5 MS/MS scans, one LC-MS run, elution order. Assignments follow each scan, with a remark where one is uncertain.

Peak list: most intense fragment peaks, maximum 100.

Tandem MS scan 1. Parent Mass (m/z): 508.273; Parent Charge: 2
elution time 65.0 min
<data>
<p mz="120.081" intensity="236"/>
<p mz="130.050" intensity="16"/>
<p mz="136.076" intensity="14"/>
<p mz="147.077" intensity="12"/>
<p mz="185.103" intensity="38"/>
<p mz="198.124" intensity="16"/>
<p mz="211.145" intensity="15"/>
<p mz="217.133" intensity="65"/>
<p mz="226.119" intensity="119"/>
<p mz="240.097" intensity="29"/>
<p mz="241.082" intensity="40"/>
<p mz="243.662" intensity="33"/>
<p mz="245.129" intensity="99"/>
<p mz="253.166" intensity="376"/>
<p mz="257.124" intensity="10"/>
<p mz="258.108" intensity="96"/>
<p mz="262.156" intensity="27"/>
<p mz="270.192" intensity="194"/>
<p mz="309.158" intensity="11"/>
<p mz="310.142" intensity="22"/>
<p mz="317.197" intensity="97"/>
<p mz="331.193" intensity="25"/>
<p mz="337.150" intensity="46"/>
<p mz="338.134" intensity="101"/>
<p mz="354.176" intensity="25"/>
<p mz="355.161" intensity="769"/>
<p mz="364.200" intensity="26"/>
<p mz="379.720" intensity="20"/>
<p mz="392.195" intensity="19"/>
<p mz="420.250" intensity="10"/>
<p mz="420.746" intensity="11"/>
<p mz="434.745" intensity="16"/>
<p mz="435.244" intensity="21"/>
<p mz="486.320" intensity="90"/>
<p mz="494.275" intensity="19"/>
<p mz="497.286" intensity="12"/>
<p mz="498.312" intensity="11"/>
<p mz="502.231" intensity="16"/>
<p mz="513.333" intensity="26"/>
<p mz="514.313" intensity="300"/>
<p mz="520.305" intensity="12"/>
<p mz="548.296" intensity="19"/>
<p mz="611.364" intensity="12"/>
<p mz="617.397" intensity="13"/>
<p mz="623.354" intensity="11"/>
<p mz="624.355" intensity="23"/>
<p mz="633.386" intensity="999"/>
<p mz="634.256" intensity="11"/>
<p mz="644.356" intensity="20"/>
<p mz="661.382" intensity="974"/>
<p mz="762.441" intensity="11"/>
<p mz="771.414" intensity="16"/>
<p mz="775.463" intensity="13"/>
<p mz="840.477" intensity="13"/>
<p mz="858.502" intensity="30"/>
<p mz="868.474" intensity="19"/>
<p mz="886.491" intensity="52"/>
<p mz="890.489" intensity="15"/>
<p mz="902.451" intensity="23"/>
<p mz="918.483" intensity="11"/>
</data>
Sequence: IRPFFPQQ[Ammonia-loss] (uncertain, 50%) / IRPFFPQ[Ammonia-loss]Q (outside chance, 25%)
Positional isomers that this scan does not fully resolve.
Precursor neutral mass: 1014.531 Da
Ion assignments (first sequence): immonium F at 120.08, y_1 at 130.05, internal-PQ-CO at 198.12, internal-PF-CO at 217.13, internal-PQ at 226.12, y_2-H2O at 240.10, y_2-NH3 at 241.08, internal-PF at 245.13, b_2-NH3 at 253.17, y_2 at 258.11, b_2 at 270.19, b_5(2+) at 331.19, y_3-H2O at 337.15, y_3-NH3 at 338.13, y_3 at 355.16, b_6(2+) at 379.72, internal-PFF at 392.20, b_7-H2O(2+) at 434.75, a_4 at 486.32, b_4-NH3 at 497.29, y_4 at 502.23, b_4 at 514.31, internal-RPFF at 548.30, a_5 at 633.39, b_5-NH3 at 644.36, b_5 at 661.38, a_7 at 858.50, b_7-H2O at 868.47, b_7 at 886.49, y_7 at 902.45

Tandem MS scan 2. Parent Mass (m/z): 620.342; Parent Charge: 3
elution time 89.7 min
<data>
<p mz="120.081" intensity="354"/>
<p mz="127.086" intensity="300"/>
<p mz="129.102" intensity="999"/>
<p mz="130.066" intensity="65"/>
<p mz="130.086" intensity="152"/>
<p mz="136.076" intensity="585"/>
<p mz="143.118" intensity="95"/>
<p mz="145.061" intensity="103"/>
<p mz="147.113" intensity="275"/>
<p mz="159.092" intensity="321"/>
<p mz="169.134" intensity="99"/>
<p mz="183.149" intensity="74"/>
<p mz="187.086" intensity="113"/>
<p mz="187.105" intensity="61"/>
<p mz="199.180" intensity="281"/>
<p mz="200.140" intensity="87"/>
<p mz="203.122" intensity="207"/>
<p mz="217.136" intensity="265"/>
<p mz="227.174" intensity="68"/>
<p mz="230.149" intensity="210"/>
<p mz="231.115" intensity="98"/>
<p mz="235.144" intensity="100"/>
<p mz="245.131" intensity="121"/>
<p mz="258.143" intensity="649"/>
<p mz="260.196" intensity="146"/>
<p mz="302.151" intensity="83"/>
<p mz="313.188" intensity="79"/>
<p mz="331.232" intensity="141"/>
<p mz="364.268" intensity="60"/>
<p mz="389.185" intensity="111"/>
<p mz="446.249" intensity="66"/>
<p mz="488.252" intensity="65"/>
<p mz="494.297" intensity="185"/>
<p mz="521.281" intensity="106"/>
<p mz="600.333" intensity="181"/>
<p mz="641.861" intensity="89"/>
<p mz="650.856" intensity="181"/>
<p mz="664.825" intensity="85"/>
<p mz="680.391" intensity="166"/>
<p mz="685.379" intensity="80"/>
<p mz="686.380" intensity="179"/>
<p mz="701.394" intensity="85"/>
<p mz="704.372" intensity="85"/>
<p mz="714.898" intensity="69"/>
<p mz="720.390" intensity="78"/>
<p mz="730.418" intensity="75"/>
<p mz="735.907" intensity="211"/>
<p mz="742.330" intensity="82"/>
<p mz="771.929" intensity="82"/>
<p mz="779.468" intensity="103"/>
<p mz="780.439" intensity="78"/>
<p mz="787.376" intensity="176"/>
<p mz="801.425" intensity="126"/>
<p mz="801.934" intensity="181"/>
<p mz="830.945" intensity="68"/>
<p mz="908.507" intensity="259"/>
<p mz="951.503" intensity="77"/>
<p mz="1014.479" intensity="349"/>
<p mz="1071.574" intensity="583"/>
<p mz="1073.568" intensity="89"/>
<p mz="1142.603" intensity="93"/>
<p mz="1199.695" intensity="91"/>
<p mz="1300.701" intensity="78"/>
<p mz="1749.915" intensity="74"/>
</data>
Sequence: SGLMVATKYEVSVYALK (probable, 90%)
Mods: none; Chemical formula: C85H139N19O25S; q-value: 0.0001; Protein's organism: Homo sapiens; Precursor neutral mass: 1858.004 Da
Ion assignments: y_1-H2O at 129.10, y_1-NH3 at 130.09, immonium Y at 136.08, b_2 at 145.06, y_1 at 147.11, internal-VS at 187.11, internal-MV-CO at 203.12, internal-LM-CO at 217.14, a_3 at 230.15, internal-MV at 231.12, internal-LM at 245.13, b_3 at 258.14, y_2 at 260.20, internal-GLM at 302.15, y_3 at 331.23, b_4 at 389.19, y_8-NH3(2+) at 446.25, b_5 at 488.25, y_4 at 494.30, y_10(2+) at 600.33, y_11-H2O(2+) at 641.86, y_11(2+) at 650.86, y_6 at 680.39, y_12(2+) at 686.38, y_13(2+) at 735.91, y_7 at 779.47, y_14(2+) at 801.43, y_8 at 908.51, b_9 at 951.50, y_9 at 1071.57, y_11 at 1300.70

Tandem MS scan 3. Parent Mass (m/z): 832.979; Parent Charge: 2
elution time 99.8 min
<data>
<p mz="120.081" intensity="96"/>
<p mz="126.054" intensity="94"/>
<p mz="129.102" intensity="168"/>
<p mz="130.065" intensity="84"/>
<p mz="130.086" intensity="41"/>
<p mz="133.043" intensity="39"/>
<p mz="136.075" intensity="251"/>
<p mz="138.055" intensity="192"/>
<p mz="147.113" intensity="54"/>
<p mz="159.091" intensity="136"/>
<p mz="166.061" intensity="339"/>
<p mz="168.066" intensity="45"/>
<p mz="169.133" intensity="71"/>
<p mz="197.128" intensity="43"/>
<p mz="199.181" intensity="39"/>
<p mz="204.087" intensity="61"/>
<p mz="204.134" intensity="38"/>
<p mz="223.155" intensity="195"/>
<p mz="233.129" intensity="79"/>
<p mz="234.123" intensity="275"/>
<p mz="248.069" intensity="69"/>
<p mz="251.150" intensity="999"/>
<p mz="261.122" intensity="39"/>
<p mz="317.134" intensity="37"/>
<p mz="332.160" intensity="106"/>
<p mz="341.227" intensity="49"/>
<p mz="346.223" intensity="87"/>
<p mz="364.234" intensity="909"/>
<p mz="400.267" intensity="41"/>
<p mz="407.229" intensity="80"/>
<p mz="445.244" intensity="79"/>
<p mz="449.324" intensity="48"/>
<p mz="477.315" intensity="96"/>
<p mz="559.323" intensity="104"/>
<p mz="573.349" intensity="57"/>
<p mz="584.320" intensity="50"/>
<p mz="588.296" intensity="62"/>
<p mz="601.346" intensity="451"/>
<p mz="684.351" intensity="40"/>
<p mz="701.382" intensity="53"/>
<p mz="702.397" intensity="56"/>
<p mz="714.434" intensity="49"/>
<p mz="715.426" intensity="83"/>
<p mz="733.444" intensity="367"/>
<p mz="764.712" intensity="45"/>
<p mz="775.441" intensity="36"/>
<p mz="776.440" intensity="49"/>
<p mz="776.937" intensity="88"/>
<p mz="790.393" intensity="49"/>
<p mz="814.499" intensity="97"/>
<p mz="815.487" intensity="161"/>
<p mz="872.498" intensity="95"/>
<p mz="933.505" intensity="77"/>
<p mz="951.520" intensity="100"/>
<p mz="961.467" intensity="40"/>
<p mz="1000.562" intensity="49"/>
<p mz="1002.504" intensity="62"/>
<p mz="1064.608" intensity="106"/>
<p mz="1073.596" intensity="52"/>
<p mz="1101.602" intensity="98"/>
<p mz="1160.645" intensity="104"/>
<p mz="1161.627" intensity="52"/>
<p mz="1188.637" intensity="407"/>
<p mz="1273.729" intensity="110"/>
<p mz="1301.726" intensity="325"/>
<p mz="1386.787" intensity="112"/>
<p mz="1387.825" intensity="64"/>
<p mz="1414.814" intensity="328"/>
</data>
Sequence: no reliable match
Precursor neutral mass: 1663.943 Da

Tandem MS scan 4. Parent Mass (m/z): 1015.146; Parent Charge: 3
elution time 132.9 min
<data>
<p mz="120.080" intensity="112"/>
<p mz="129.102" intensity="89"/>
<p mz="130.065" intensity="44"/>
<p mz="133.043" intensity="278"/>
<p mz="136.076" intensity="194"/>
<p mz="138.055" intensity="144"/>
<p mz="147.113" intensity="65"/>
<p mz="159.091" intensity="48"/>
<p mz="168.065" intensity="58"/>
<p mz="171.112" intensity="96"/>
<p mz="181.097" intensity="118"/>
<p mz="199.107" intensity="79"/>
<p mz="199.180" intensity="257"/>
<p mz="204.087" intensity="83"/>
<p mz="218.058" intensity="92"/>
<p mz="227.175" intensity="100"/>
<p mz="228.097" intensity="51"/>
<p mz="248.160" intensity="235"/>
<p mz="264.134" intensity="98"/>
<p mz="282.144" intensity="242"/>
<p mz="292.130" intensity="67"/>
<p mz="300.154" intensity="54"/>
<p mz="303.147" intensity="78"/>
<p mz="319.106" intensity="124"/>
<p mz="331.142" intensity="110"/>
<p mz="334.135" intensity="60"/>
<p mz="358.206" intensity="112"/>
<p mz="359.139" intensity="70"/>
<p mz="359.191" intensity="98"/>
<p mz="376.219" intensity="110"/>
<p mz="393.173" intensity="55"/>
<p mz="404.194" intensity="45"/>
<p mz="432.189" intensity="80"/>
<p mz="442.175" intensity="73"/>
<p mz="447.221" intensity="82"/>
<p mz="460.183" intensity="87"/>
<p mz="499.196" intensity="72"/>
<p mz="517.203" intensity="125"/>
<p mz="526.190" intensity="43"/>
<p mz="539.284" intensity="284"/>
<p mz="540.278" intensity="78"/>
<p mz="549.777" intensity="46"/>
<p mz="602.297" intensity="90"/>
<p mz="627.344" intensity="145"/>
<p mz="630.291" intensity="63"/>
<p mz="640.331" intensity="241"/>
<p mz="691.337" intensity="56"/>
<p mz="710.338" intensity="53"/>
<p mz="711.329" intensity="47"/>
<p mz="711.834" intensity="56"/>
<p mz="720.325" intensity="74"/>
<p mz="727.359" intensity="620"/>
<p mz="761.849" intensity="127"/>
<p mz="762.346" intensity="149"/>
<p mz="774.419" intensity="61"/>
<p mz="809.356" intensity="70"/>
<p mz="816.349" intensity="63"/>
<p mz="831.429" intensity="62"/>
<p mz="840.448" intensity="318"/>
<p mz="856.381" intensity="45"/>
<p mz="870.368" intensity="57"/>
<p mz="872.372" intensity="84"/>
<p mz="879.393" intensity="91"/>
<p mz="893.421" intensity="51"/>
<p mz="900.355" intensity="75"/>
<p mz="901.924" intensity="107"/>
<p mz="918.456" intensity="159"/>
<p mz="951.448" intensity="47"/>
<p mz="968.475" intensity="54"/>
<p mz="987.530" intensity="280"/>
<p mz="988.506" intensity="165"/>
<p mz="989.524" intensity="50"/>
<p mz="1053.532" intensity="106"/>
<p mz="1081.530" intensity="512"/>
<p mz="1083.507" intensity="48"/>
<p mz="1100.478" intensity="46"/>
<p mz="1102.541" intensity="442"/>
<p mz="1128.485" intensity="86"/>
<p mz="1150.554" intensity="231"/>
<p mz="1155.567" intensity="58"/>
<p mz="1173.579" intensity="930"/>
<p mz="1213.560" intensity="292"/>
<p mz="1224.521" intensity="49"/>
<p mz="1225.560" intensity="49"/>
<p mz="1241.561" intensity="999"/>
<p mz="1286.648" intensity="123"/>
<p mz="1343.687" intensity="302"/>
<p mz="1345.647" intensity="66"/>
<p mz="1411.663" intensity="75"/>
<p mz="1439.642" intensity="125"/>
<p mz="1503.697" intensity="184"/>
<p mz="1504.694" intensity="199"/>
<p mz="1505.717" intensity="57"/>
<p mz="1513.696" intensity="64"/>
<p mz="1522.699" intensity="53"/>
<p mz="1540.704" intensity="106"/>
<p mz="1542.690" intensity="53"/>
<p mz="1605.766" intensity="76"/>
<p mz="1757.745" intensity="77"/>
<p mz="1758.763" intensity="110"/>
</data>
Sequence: ILDERFGSYC[Carbamidomethyl]PTTC[Carbamidomethyl]GIADFLSTYQTK (secure, 99%)
Mods: carbamidomethylation on C10 and carbamidomethylation on C14; Chemical formula: C134H203N33O44S2; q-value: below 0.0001; Protein's organism: Homo sapiens; Precursor neutral mass: 3042.416 Da
Ion assignments: immonium F at 120.08, y_1-H2O at 129.10, immonium C(cam) at 133.04, immonium Y at 136.08, y_1 at 147.11, internal-GI at 171.11, internal-PT-H2O at 181.10, internal-PT at 199.11, a_2 at 199.18, internal-C[Carbamidomethyl]G at 218.06, b_2 at 227.18, y_2 at 248.16, internal-YQ-CO at 264.13, internal-PTT-H2O at 282.14, internal-YQ at 292.13, internal-PTT at 300.15, internal-TC[Carbamidomethyl]G at 319.11, internal-C[Carbamidomethyl]GI at 331.14, y_3-H2O at 358.21, internal-C[Carbamidomethyl]PT at 359.14, y_3-NH3 at 359.19, y_3 at 376.22, internal-TYQ at 393.17, internal-TC[Carbamidomethyl]GI at 432.19, internal-IADF at 447.22, internal-C[Carbamidomethyl]PTT at 460.18, internal-PTTC[Carbamidomethyl]G at 517.20, y_4 at 539.28, b_5 at 627.34, internal-PTTC[Carbamidomethyl]GI at 630.29, y_5 at 640.33, y_6-NH3 at 710.34, b_12-H2O(2+) at 711.33, b_12-NH3(2+) at 711.83, b_12(2+) at 720.33, y_6 at 727.36, b_13-H2O(2+) at 761.85, b_13-NH3(2+) at 762.35, b_6 at 774.42, b_7 at 831.43, y_7 at 840.45, b_15-H2O(2+) at 870.37, b_15(2+) at 879.39, y_16-NH3(2+) at 893.42, y_16(2+) at 901.92, b_8 at 918.46, y_8 at 987.53, a_9 at 1053.53, b_9 at 1081.53, y_9 at 1102.54, y_10-H2O at 1155.57, y_10 at 1173.58, a_10 at 1213.56, b_10-NH3 at 1224.52, b_10 at 1241.56, y_11 at 1286.65, y_12 at 1343.69, a_12 at 1411.66, b_12 at 1439.64, y_13 at 1503.70, y_13 isotope at 1504.69, b_13-H2O at 1522.70, b_13 at 1540.70, b_15 at 1757.75, b_15 isotope at 1758.76

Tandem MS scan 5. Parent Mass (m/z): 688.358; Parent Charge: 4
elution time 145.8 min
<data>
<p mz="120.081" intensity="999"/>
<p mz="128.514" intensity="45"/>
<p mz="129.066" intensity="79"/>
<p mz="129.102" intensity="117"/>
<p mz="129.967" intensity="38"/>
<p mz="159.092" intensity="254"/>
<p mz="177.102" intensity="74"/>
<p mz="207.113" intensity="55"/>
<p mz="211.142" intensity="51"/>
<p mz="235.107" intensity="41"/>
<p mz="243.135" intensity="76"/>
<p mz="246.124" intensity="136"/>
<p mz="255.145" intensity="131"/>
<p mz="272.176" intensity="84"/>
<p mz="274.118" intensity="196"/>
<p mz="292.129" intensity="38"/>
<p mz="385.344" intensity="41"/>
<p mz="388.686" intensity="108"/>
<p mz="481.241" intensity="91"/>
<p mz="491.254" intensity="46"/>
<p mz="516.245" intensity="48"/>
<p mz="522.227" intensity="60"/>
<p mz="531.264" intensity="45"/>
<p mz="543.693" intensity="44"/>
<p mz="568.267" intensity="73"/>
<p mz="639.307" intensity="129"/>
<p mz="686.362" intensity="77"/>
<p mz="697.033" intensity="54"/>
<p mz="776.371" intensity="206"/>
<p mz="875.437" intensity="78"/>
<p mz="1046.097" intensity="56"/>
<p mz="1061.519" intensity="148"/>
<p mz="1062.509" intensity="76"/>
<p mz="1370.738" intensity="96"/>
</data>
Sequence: AGFSWIEVTFKNPLVWVHASPEHV (probable, 90%)
Mods: none; Chemical formula: C132H188N32O33; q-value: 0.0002; Protein's organism: Homo sapiens; Precursor neutral mass: 2749.403 Da
Ion assignments: immonium F at 120.08, b_2 at 129.07, immonium W at 159.09, internal-FS-CO at 207.11, internal-PL at 211.14, internal-FS at 235.11, internal-IE at 243.14, internal-SW-CO at 246.12, y_2 at 255.15, internal-SW at 274.12, internal-GFS at 292.13, y_7(2+) at 388.69, y_4 at 481.24, internal-SWIE at 516.25, y_9(2+) at 531.26, y_5 at 568.27, y_6 at 639.31, y_18(3+) at 697.03, y_7 at 776.37, y_8 at 875.44, y_9 at 1061.52, y_12 at 1370.74

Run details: Material from Homo sapiens was analysed. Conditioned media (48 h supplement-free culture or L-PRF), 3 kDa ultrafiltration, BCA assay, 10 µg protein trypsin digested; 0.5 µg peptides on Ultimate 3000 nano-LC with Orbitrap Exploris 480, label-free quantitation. Sample details: material: L-PRF conditioned medium; extract: conditioned medium, 3 kDa ultrafiltration. The protease used was trypsin. Fragmentation | HCD.